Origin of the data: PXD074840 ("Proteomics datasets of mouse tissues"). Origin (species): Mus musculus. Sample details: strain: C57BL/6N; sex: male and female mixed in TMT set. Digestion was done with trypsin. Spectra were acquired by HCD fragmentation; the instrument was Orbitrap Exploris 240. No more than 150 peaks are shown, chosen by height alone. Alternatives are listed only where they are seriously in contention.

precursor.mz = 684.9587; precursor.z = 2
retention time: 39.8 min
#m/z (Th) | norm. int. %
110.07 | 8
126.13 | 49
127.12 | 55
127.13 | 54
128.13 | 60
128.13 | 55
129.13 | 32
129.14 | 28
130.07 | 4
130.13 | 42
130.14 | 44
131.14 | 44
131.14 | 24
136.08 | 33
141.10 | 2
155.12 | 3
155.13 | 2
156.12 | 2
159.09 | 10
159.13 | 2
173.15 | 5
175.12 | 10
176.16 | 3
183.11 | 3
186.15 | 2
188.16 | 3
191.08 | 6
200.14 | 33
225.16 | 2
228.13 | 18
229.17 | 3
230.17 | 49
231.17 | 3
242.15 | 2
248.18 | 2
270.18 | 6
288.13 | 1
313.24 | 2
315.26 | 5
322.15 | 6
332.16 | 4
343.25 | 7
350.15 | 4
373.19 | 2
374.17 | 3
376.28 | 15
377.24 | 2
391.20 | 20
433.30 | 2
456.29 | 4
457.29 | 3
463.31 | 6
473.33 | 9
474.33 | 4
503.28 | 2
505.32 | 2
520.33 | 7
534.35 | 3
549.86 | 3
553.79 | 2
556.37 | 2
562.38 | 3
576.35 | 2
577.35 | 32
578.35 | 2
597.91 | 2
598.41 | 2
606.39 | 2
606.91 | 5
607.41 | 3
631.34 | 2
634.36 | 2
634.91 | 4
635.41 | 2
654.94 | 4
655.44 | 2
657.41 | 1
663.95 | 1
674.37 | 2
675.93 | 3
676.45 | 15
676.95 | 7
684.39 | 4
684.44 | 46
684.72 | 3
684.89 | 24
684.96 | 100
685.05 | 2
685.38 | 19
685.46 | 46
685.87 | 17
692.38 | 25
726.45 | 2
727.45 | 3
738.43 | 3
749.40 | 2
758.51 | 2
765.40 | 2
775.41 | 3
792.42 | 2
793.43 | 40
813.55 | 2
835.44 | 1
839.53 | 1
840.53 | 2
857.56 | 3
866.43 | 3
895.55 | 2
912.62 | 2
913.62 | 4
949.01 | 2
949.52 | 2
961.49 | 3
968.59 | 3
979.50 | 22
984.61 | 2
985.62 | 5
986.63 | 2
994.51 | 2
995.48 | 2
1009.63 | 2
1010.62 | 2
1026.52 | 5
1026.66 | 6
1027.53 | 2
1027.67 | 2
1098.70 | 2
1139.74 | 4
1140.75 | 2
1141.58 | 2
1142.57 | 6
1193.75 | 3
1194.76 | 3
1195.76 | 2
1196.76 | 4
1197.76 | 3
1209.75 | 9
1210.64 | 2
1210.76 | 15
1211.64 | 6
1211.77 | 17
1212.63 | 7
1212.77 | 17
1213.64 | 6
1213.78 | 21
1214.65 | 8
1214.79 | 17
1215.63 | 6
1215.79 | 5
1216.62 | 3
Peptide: [TMT6plex]-LNVK[TMT6plex]PLAR, 0.90
Mods: a TMT 6/10/11-plex tag on the N-terminus and a TMT 6/10/11-plex tag on K4; Monoisotopic mass: 1367.9018 Da; Error: +0.7 ppm; Explained intensity: 50%; Backbone bonds with an ion: 6 of 7; Source protein: Acetyl-CoA acetyltransferase, mitochondrial (Acat1, Q8QZT1); Residues: 301-308; Organism: Mus musculus; Measured neutral mass: 1367.903 Da
Fragment assignments: parent²⁺ = 684.96, reporter = 128.13, reporter = 128.13, reporter = 127.12, reporter = 127.13, reporter = 126.13, intact tag = 230.17, parent²⁺+i = 685.46, reporter = 130.14, reporter = 131.14, reporter = 130.13, reporter = 129.13, reporter = 129.14, reporter = 131.14, parent-NH3²⁺ = 676.45, y1 = 175.12, parent-NH3²⁺+i = 676.95, b1 = 343.25, y7 = 1026.66, a1 = 315.26, b4 = 913.62, y4 = 456.29, intact tag+i = 231.17, b6²⁺ = 562.38, y7-NH3 = 1009.63, b7²⁺+i = 598.41, y7+i = 1027.67, b3 = 556.37, y5 = 813.55, y7-NH3²⁺ = 505.32, b7²⁺ = 597.91, y6 = 912.62